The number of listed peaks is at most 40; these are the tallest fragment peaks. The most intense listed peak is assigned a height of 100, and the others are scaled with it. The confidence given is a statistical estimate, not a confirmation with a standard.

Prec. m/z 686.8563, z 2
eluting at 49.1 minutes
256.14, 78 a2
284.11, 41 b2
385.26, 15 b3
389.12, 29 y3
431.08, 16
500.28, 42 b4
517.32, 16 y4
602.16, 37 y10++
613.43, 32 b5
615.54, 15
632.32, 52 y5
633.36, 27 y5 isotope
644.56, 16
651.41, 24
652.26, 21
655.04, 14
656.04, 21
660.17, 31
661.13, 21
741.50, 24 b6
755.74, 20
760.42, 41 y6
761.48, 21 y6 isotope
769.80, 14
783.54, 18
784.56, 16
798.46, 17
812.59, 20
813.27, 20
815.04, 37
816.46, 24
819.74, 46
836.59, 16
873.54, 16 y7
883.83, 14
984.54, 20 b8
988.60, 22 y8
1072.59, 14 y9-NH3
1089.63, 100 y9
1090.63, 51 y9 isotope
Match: (cam)-LITDLQDQNQK 85%
Mods: carbamidomethylation on the N-terminus | Elemental formula: C57H97N17O22 | Theoretical neutral mass: 1371.6994 Da | Error: -1.0 ppm | Bond coverage: 8 of 10 | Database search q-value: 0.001 | Organism: Homo sapiens | Neutral mass: 1371.698 Da

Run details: Sample organism: Homo sapiens. Protease used: trypsin. Measured on LTQ Orbitrap Elite (CID). The fragment scans are low resolution (about ±0.5 m/z).